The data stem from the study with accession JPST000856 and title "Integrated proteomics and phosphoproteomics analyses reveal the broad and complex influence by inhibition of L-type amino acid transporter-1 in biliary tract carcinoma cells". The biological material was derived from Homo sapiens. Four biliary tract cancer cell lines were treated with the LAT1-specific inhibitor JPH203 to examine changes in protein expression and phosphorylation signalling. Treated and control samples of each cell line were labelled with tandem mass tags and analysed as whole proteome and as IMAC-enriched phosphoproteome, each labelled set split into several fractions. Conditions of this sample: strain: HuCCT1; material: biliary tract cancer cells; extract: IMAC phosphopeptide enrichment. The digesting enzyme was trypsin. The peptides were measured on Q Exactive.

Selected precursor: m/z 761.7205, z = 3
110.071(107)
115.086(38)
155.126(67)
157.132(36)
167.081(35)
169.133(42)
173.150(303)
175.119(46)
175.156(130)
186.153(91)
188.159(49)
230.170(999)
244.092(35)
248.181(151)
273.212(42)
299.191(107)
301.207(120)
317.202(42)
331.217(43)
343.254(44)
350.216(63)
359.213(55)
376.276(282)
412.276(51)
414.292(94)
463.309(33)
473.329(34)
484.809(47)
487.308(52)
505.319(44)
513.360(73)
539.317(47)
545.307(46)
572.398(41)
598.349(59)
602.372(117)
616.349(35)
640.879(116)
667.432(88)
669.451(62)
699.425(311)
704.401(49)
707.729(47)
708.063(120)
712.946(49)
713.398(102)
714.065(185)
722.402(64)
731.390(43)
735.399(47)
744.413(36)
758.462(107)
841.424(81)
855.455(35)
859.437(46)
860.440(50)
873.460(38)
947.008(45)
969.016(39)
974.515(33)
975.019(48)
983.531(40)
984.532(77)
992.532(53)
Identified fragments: 376.276 [y1 +K(tmt)], 505.319 [y2 +E], 602.372 [y3 +P], 699.425 [y4 +P], 350.216 [y4^2+], 484.809 [y6^2+ +LR], 317.202 [b1 +(tmt)-S], 487.308 [b3 +LG], 616.349 [b4 +E], 744.413 [b5 +Q], 859.437 [b6 +D], 412.276 [b2-18], 841.424 [b6-18], 230.170 [cleaved tag], 860.440 [b6 M+1]
Rank 1: (tmt)-SLGEQDQM(ox)T(ph)LRPPEK(tmt) [99%]
Mods: a TMT 6/10/11-plex tag on the N-terminus, oxidation on M8, phosphorylation on T9 and a TMT 6/10/11-plex tag on K15
Elemental formula: C88[13C]8H162N23[15N]2O34PS
Calculated mass: 2282.1383 Da
Intensity explained: 39%
Bond coverage: 10 of 14
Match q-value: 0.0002
From protein: Nestin (NES, P48681)
Residues: 768-782
Neutral mass: 2282.140 Da
Order not fixed by the main ion series: L2-G3, Q7-T9, L10-R11